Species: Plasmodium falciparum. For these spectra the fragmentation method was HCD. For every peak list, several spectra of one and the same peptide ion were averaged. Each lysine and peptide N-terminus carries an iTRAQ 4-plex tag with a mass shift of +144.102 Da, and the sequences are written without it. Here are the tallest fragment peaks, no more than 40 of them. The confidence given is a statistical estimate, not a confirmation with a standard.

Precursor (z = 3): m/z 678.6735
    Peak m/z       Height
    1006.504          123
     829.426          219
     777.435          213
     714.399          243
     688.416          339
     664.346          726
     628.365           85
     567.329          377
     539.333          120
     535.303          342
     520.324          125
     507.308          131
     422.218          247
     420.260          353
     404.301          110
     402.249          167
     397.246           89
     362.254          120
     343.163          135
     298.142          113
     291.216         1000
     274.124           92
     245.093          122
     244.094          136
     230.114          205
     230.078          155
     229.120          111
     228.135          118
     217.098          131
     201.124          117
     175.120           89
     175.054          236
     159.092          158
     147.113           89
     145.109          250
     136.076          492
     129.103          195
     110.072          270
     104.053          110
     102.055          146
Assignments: y1 at 291.216, y2 at 420.260, y3 at 567.329, y4 at 714.399, y5 at 829.426, b2 at 422.218, b3 at 535.303, b4 at 664.346, b5 at 777.435, b7 at 1006.504, y2-H2O at 402.249, a3 at 507.308, internal-NI at 228.135, internal-ND at 230.078, internal-QD at 244.094, internal-IND at 343.163, imm(E) at 102.055, imm(Y) at 136.076, intact tag at 145.109
Assignment: YNIEINDAQDFFEK
Estimated probability: 0.99
Modifications: only the fixed ones
Molecular formula: C87[13C]6H136N20[15N]2O29
Order not fixed by the main ion series: Y1-N2, N6-D7, A8-Q9